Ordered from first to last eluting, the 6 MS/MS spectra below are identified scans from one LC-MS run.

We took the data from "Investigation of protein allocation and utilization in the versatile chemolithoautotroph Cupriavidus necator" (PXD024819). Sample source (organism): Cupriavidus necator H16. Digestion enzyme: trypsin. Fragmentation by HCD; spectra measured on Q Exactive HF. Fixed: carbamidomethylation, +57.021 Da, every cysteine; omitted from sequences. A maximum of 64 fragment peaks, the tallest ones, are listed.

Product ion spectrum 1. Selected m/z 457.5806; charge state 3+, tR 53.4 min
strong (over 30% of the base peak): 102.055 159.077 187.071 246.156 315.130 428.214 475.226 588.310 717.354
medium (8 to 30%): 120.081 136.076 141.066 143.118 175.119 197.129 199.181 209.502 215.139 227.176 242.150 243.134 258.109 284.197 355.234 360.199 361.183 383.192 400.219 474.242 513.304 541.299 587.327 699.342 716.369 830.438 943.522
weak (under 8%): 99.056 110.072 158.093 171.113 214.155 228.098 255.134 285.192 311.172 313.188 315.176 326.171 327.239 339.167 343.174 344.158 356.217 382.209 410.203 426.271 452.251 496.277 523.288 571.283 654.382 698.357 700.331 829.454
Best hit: DAAGILLEINN[+0.9840]AR [0.95]
Modifications: deamidation on N11
Matched intensity: 81%
Neutral mass: 1369.720 Da
What each peak is: y(2) 246.16 | y(4) 475.23 | a(2) 159.08 | y(5) 588.31 | b(4) 315.13 | b(5) 428.21 | y(6) 717.35 | b(2) 187.07 | imm(E) 102.06 | y(3) 361.18 | a(5) 400.22 | y(1) 175.12 | b(6) 541.30 | y(7) 830.44 | int(AGI) 242.15 | int(IL-CO) 199.18 | y(6)-H2O 699.34 | int(LE) 243.13 | b(3) 258.11 | int(LE-CO) 215.14 | int(IL) 227.18 | int(GI-CO) 143.12 | int(GIL) 284.20 | a(6) 513.30 | int(AGIL) 355.23 | y(8) 943.52 | int(AAGI) 313.19 | int(GI) 171.11 | b(7) 654.38 | y(6)-NH3 700.33 | y(3)-H2O 343.17 | b(6)-H2O 523.29 | b(5)-H2O 410.20 | y(1)-NH3 158.09 | int(LLE) 356.22 | y(5)-NH3 571.28 | y(3)-NH3 344.16

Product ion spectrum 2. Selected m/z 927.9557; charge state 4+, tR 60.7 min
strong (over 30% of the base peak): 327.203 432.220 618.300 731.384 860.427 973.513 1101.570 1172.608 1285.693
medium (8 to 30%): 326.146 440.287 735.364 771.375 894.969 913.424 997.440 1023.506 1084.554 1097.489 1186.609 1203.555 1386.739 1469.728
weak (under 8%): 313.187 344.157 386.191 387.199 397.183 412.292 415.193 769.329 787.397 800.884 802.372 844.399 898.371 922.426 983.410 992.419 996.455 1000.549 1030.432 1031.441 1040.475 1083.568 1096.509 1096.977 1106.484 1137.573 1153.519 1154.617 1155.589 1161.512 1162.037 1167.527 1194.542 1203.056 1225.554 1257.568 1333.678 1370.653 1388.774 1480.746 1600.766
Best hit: LVNLGCATGHPSYVMSSSFANQTIAQIELWQER as its M+1 isotope [0.98]
Modifications: only the fixed ones
Matched intensity: 74%
Neutral mass: 3707.794 Da (M+1 peak)
What each peak is: y(9) 1172.61 | y(6) 860.43 | y(4) 618.30 | y(7) 973.51 | y(8) 1101.57 | b(3) 327.20 | y(5) 731.38 | y(10) 1285.69 | y(3) 432.22 | y(11) 1386.74 | b(23)-NH3²⁺ 1203.56 | b(14) 1469.73 | b(4) 440.29 | int(NQT-H2O) 326.15 | b(10) 1023.51 | b(14)²⁺ 735.36 | a(4) 412.29 | y(9)-NH3 1155.59 | b(15) 1600.77 | b(18)-H2O²⁺ 922.43 | b(15)²⁺ 800.88 | b(19)-NH3²⁺ 996.46 | int(IAQ) 313.19 | b(23)-H2O²⁺ 1203.06 | b(16)²⁺ 844.40 | b(13) 1370.65 | y(3)-NH3 415.19 | y(8)-H2O 1083.57 | int(NQT) 344.16

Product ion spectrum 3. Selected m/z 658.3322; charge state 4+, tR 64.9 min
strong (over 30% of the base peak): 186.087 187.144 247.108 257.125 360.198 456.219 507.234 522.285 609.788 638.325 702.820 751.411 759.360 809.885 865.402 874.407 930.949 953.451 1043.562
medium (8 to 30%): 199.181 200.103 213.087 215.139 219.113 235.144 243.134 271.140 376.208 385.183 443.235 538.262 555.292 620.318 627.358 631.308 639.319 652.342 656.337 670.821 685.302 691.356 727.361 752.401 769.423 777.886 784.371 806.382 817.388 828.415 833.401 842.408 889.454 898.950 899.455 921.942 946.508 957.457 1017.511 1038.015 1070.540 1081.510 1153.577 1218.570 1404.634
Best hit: NAAQAVTLLETIGEHQFDALM[+15.9949]GGAR as its M+1 isotope [0.99]
Modifications: oxidation on M21
Matched intensity: 72%
Neutral mass: 2629.300 Da (M+1 peak)
What each peak is: y(13)²⁺ 702.82 | y(16)²⁺ 874.41 | y(15)²⁺ 809.89 | y(4) 360.20 | b(2) 186.09 | y(5) 507.23 | y(17)²⁺ 930.95 | y(9) 953.45 | y(16)-H2O²⁺ 865.40 | y(14)²⁺ 759.36 | b(5) 456.22 | int(TL-CO) 187.14 | b(8)-H2O 751.41 | y(11)²⁺ 609.79 | b(7)-H2O 638.33 | b(3) 257.13 | y(10) 1081.51 | y(7) 691.36 | int(TL) 215.14 | b(7) 656.34 | y(5)-CH4SO 443.24 | y(15)-CH4SO²⁺ 777.89 | y(16)-CH4SO²⁺ 842.41 | b(8) 769.42 | b(6) 555.29 | y(8) 806.38 | y(9)-CH4SO 889.45 | b(8)-NH3 752.40 | int(AQ) 200.10 | int(AAQ) 271.14 | y(17)-CH4SO²⁺ isotope 899.46 | int(LE) 243.13 | y(13)-CH4SO²⁺ 670.82 | y(10)-CH4SO 1017.51 | b(4) 385.18 | y(19)²⁺ 1038.02 | y(17)-CH4SO²⁺ 898.95 | y(14)-CH4SO²⁺ 727.36 | y(6) 620.32 | y(13) 1404.63 | y(17)-H2O²⁺ 921.94 | b(6)-NH3 538.26 | y(11) 1218.57 | y(7)-CH4SO 627.36

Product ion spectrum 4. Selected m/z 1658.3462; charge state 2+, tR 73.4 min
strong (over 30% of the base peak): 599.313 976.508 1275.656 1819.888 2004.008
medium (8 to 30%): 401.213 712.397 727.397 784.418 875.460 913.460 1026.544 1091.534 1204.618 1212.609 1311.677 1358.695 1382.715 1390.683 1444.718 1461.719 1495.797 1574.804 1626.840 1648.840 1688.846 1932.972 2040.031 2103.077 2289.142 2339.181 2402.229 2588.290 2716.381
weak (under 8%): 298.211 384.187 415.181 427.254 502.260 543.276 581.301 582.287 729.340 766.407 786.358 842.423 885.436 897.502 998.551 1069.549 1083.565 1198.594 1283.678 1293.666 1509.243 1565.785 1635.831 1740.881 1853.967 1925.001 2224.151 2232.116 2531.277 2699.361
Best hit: LALEGDKGELGEVAIMNLADALDTYIPTPER as its M+1 isotope [0.99]
Modifications: none
Matched intensity: 85%
Neutral mass: 3314.678 Da (M+1 peak)
What each peak is: y(8) 976.51 | y(11) 1275.66 | y(16) 1819.89 | y(18) 2004.01 | b(13) 1311.68 | b(20) 2040.03 | b(9) 913.46 | y(13) 1461.72 | y(21) 2289.14 | b(10) 1026.54 | b(15) 1495.80 | y(6) 712.40 | y(15) 1688.85 | y(17) 1932.97 | y(9) 1091.53 | y(12) 1390.68 | b(23) 2339.18 | y(24) 2588.29 | b(12) 1212.61 | b(26)²⁺ 1358.70 | precursor-H2O²⁺ 1648.84 | y(3) 401.21 | b(14) 1382.72 | y(19) 2103.08 | b(26) 2716.38 | y(22) 2402.23 | y(14) 1574.80 | b(7) 727.40 | y(7) 875.46 | b(16) 1626.84 | y(27)²⁺ 1444.72 | b(8) 784.42 | y(10) 1204.62 | b(17) 1740.88 | b(18) 1853.97 | b(11) 1083.57 | b(19) 1925.00 | y(29)²⁺ 1565.79 | y(5)-NH3 582.29 | y(20) 2232.12 | b(22) 2224.15 | b(4) 427.25 | int(LEGD) 415.18 | y(3)-NH3 384.19 | b(13)-H2O 1293.67 | y(23) 2531.28 | a(10) 998.55 | y(28)²⁺ 1509.24 | b(8)-H2O 766.41 | a(13) 1283.68 | b(26)-NH3 2699.36 | y(4) 502.26 | b(3) 298.21

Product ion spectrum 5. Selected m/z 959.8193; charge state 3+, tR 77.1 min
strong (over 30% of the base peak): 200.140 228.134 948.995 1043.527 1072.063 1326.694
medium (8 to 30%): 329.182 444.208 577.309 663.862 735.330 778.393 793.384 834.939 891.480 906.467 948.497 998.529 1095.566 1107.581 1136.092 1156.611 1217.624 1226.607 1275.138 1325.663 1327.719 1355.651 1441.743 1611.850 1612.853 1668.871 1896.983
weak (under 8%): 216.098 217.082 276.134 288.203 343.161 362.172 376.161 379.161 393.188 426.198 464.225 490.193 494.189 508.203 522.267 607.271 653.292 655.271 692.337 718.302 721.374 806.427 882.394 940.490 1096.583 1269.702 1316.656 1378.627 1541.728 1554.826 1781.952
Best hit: NITDYGAFVDLGGIDGLLHITDLAW[+31.9898]R [0.90]
Modifications: dioxidation on W25
Matched intensity: 80%
Neutral mass: 2876.436 Da
What each peak is: a(2) 200.14 | b(2) 228.13 | y(8) 1043.53 | y(17)²⁺ 949.00 | y(19)²⁺ 1072.06 | y(21)²⁺ 1136.09 | y(6) 793.38 | y(18)²⁺ 998.53 | y(16)²⁺ 891.48 | y(24)²⁺ 1325.66 | y(15) 1668.87 | y(4) 577.31 | y(12) 1441.74 | y(9) 1156.61 | y(7) 906.47 | y(15)²⁺ 834.94 | y(22)²⁺ 1217.62 | b(4) 444.21 | y(17) 1896.98 | y(23)²⁺ 1275.14 | y(20)²⁺ 1107.58 | b(3) 329.18 | y(14) isotope 1612.85 | y(14) 1611.85 | b(7) 735.33 | y(11)²⁺ 663.86 | y(14)²⁺ 806.43 | y(16) 1781.95 | y(5) 692.34 | y(3) 464.23 | int(FVD) 362.17 | b(5) 607.27 | int(GAF) 276.13 | int(TD) 217.08 | y(2)-NH3 376.16 | b(4)-H2O 426.20 | y(13) 1554.83 | b(8) 882.39 | y(10) 1269.70 | y(8)²⁺ 522.27 | int(DLGG) 343.16 | b(7)-NH3 718.30 | y(12)²⁺ 721.37 | y(2) 393.19 | y(24)-H2O²⁺ 1316.66 | y(17)-NH3²⁺ 940.49

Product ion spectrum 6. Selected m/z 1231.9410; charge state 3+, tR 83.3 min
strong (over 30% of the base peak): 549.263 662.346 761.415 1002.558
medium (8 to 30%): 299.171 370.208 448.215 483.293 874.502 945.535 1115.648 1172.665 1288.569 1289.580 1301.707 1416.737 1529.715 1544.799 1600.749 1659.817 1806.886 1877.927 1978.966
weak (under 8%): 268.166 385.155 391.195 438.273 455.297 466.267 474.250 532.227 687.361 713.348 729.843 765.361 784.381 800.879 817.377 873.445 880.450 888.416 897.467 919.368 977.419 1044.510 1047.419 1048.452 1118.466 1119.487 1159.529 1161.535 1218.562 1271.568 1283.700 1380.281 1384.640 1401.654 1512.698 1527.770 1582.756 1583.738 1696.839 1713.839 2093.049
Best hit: ALNALN[+0.9840]DALM[+15.9949]DELGAALTAFDQDEGIGAIVITGSER as its M+2 isotope [0.90]
Modifications: deamidation on N6 and oxidation on M10
Matched intensity: 85%
Neutral mass: 3692.801 Da (M+2 peak)
What each peak is: y(10) 1002.56 | y(5) 549.26 | y(7) 761.42 | y(6) 662.35 | y(12) 1172.67 | y(8) 874.50 | y(4) 448.22 | b(4) 370.21 | y(17) 1806.89 | y(16) 1659.82 | y(14) 1416.74 | y(9) 945.54 | b(3) 299.17 | y(13) 1301.71 | b(5) 483.29 | y(18) 1877.93 | y(15) 1544.80 | y(11) 1115.65 | b(16) 1600.75 | y(19) 1978.97 | b(15) 1529.72 | b(12) isotope 1289.58 | b(12) 1288.57 | b(13) 1401.65 | b(17) 1713.84 | y(15)-NH3 1527.77 | b(13)-NH3 1384.64 | y(3) 391.20 | b(9) 897.47 | b(8) 784.38 | b(16)-NH3 1583.74 | b(15)-NH3 1512.70 | b(5)-NH3 466.27 | b(10) 1044.51 | b(11) 1159.53 | a(5) 455.30 | b(7) 713.35 | y(13)-H2O 1283.70